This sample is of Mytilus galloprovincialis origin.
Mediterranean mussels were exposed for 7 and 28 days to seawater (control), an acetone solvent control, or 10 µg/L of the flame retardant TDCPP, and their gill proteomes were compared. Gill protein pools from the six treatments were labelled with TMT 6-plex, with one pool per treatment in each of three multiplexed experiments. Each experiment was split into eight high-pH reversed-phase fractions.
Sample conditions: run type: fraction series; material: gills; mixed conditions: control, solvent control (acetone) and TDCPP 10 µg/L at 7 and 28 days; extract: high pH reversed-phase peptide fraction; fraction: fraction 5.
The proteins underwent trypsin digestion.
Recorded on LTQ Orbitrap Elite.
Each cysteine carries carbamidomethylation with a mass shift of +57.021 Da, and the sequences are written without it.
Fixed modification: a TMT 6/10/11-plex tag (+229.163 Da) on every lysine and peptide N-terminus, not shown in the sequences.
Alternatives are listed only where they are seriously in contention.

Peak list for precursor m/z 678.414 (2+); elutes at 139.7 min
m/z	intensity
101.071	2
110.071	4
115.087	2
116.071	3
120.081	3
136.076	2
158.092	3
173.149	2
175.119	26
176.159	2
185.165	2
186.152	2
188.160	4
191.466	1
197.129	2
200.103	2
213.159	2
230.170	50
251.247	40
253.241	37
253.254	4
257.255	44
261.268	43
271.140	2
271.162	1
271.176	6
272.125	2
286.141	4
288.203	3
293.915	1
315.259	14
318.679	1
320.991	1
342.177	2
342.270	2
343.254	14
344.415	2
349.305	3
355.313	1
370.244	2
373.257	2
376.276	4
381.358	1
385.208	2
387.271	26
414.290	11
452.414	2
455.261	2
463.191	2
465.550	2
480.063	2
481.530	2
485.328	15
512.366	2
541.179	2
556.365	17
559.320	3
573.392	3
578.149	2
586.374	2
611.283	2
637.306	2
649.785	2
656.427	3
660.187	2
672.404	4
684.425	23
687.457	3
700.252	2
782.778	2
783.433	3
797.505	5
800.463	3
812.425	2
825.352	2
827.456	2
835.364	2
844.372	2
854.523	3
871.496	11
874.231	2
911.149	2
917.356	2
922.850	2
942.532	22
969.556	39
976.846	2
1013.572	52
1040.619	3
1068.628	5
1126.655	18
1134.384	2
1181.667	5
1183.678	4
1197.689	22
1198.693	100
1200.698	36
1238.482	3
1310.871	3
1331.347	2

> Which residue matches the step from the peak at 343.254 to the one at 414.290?
The distance between the peaks is 71.036, which fits the residue mass of alanine (A), 71.037.

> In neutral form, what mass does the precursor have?
That works out to 1354.813 Da: (m/z − 1.00728) × 2.

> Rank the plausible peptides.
{"IAAAQLGDVLR": 0.99}

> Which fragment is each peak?
- 175.119: y1
- 288.203: y2
- 387.271: y3
- 559.320: y5
- 672.404: y6
- 800.463: y7
- 871.496: y8
- 942.532: y9
- 1013.572: y10
- 343.254: b1
- 414.290: b2
- 485.328: b3
- 556.365: b4
- 684.425: b5
- 797.505: b6
- 854.523: b7
- 969.556: b8
- 1068.628: b9
- 158.092: y1-NH3
- 271.176: y2-NH3
- 370.244: y3-NH3
- 271.162: y5-H2O++
- 783.433: y7-NH3
- 315.259: a1
- 656.427: a5
- 271.140: internal AAQ
- 272.125: internal GDV
- 286.141: internal LGD
- 342.177: internal AAAQ
- 385.208: internal LGDV
- 101.071: immonium Q
- 230.170: tag ion

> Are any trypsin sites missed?
No, none.

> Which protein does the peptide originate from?
Sulfhydryl light chain (MGAL_10B060016, A0A8B6FY03), residues 28 to 38.

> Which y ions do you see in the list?
y1, y2, y3, y5, y6, y7, y8, y9 and y10.

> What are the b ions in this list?
b1, b2, b3, b4, b5, b6, b7, b8 and b9.